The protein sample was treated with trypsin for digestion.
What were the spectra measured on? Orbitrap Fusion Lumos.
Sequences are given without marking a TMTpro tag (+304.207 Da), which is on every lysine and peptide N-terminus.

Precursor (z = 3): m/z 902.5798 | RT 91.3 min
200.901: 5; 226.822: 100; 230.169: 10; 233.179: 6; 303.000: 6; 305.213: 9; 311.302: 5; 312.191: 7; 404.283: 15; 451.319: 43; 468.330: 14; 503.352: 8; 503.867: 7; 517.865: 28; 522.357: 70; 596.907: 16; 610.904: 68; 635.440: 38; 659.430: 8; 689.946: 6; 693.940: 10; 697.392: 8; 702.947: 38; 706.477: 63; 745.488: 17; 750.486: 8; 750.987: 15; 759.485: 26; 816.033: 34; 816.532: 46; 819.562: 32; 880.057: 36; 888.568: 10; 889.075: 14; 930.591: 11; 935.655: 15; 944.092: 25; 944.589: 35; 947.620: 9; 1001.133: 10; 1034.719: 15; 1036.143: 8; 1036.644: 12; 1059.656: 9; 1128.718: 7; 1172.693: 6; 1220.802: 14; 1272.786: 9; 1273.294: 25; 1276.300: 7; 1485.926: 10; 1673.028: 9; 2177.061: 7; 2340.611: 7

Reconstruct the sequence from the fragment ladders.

Since the precursor at m/z 902.5798 has charge 3+, its neutral mass is 2704.718 Da.

y ladder, starting at 19.018 for water plus a proton, read from the C-terminus:
y1 451.319: +432.301 = K(+304.21)
y2 522.357: +71.038 = A
y3 635.440: +113.083 = L/I
y4 706.477: +71.037 = A
y5 819.562: +113.085 = L/I
y6 947.620: +128.058 = Q
y? 1485.926: +538.306 = a stretch that the mass alone does not identify
From the last y ion up to MH+: 1219.80 = a stretch that the mass alone does not identify

b series, read from the N-terminus, beginning at a proton (1.007):
b1 404.283: +403.276 = V with the terminal +304.21
b2 503.352: +99.069 = V
b3 935.655: +432.303 = K(+304.21)
b4 1034.719: +99.064 = V
b5 1220.802: +186.083 = W

The steps fix VVKVW{538.306}QLALAK, where a mass stands for residues that they leave open. I and L are not distinguished.

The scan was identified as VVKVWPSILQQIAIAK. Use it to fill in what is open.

- PSILQ: calculated 538.311, observed 538.306
Its calculated mass is 2704.719 Da, and the precursor gives 2704.718.

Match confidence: near certain, 99%
What each peak is: y2 at 522.357, b5 2+ at 610.904, y4 at 706.477, b9 2+ isotope at 816.532, y1 at 451.319, b7 2+ at 702.947, y3 at 635.440, b10 2+ at 880.057, b11 2+ isotope at 944.589, b9 2+ at 816.033, y5 at 819.562, b4 2+ at 517.865, b8 2+ at 759.485, b11 2+ at 944.092, b4 at 1034.719, b3 at 935.655, b1 at 404.283, b5 at 1220.802, b3 2+ at 468.330, b13 2+ isotope at 1036.644, y6-NH3 at 930.591, y11 at 1485.926, b7-H2O 2+ at 693.940, y6 at 947.620, cleaved tag at 305.213, b2 at 503.352, b6 2+ at 659.430, b8-H2O 2+ at 750.486, b13 2+ at 1036.143